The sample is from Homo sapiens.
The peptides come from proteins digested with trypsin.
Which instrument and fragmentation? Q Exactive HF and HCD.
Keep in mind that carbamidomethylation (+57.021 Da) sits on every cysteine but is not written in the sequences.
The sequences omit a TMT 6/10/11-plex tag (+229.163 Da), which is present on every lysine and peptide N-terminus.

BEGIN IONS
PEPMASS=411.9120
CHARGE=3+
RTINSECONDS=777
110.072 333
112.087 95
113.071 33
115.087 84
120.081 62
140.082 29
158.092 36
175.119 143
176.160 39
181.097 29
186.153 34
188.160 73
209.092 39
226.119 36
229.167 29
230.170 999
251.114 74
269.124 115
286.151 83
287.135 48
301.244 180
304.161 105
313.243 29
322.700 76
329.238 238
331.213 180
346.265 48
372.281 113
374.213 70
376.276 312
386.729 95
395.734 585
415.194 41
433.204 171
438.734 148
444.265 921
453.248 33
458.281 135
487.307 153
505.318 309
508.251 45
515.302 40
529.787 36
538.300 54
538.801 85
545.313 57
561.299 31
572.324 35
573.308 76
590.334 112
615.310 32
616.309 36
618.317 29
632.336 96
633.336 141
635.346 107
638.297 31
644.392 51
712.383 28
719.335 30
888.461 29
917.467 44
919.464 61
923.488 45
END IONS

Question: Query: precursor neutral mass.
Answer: The m/z less the proton mass (1.00728), all multiplied by 3, is 1232.714 Da.

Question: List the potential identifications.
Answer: VSAQNEK, good, 85%

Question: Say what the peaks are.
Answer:
- cleaved tag, 230.170
- y_1, 376.276
- y_2, 505.318
- b_1, 329.238
- a_1, 301.244
- b_3, 487.307
- y_4 2+, 374.213
- y_6 2+, 453.248
- y_6-NH3, 888.461
- b_5-NH3, 712.383

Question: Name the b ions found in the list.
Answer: b1 and b3.

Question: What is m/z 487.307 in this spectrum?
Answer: At m/z 487.307: b_3, corresponding to the first 3 residues (VSA), charge 1+.

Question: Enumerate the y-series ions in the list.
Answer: y1, y2, y4 and y6.

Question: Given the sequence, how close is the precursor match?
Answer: Theoretical m/z 411.9116; mass error +0.9 ppm.